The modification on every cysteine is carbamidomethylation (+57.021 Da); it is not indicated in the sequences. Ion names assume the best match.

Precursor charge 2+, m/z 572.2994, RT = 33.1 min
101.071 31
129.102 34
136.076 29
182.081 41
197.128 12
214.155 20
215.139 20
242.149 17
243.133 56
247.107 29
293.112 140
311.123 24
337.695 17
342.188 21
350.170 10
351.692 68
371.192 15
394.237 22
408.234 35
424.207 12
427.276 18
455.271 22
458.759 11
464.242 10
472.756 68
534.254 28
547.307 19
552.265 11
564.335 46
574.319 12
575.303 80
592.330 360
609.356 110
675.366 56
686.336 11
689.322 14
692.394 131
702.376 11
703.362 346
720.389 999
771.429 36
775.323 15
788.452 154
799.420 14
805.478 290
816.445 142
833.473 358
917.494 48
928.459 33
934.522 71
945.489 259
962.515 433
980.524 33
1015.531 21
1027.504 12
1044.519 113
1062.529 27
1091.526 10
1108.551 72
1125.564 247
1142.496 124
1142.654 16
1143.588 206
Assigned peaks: a1 (101.071), Imm-Y (136.076), y1 (182.081), int. QI-CO (214.155), int. IE-CO (215.139), int. QI (242.149), int. IE (243.133), y2-H2O (293.112), y2 (311.123), b3 (342.188), b6-H2O²⁺ (351.692), int. QIE (371.192), b7-H2O²⁺ (408.234), y3 (424.207), a4 (427.276), b4 (455.271), b8-H2O²⁺ (472.756), y4-H2O (534.254), y4 (552.265), a5 (564.335), b5-H2O (574.319), b5-NH3 (575.303), b5 (592.330), y5 (689.322), a6 (692.394), b6-H2O (702.376), b6-NH3 (703.362), b6 (720.389), a7 (805.478), b7-NH3 (816.445), b7 (833.473), a8 (934.522), b8-NH3 (945.489), b8 (962.515), y8 (1015.531), p (1143.588)
Best hit: QGRIHQIEY
ID confidence: firm
Mods: none | Monoisotopic mass: 1142.5833 Da | Precursor mass error: +0.9 ppm | Neutral mass: 1142.584 Da | Residues the ladder does not order: G2-R3

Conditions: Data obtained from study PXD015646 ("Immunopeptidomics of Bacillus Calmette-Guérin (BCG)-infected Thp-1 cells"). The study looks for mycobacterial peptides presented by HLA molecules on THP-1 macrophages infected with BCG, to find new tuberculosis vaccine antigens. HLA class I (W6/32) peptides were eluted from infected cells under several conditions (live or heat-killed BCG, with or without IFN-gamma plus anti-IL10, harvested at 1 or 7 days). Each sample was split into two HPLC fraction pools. The sample: organism: Homo sapiens infected with Mycobacterium bovis BCG; strain: THP-1; material: macrophage-like cells (PMA-differentiated); treatment: infection with BCG-GFP; extract: HLA class I-bound peptides (W6/32 immunoprecipitation); fraction: pooled even HPLC fractions. Protease digestion: not performed. Mass spectrometer: Orbitrap Fusion Lumos.